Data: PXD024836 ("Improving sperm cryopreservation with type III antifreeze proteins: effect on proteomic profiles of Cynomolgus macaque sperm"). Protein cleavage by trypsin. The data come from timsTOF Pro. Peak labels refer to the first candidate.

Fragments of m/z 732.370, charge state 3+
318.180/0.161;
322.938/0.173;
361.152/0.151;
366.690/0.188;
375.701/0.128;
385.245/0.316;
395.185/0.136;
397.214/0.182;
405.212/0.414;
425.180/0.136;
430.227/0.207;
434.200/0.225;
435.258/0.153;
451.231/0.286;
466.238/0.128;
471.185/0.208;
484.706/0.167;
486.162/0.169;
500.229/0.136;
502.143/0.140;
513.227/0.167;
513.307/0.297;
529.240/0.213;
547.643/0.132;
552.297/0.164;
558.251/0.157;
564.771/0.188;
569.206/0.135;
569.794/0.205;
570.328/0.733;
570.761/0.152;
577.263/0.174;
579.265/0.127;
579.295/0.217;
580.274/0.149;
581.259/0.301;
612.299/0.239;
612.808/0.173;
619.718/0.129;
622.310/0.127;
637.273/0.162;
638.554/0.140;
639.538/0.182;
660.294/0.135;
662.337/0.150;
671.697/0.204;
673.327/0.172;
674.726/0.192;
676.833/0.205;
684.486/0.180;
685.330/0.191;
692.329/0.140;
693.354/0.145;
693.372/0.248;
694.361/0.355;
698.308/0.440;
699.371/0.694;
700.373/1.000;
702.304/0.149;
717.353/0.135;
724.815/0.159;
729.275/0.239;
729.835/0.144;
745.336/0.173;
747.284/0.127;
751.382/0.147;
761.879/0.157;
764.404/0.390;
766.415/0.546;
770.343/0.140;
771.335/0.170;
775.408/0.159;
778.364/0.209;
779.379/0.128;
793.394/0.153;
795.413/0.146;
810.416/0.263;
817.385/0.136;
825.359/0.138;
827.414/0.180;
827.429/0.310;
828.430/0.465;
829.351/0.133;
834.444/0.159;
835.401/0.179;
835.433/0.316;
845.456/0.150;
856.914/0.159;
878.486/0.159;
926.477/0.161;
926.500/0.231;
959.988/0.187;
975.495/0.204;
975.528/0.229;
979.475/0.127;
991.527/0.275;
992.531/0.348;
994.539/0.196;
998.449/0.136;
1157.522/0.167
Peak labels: 385.245 = y3, 513.307 = y5, 570.328 = y6, 699.371 = y7, 827.429 = y8, 926.500 = y9, 580.274 = b5, 778.364 = b7, 835.401 = b8, 998.449 = b9, 810.416 = y8-NH3, 405.212 = y8-H2O(2+), 700.373 = y14-H2O(2+), 751.382 = y15-NH3(2+), 817.385 = b8-H2O
Hits:
* PAFYTPTGYGTLVQEGGAPIR, 90%
Modified residues: none; Formula: C101H151N25O30; Share of listed intensity explained: 24%; Backbone bonds with an ion: 10 of 20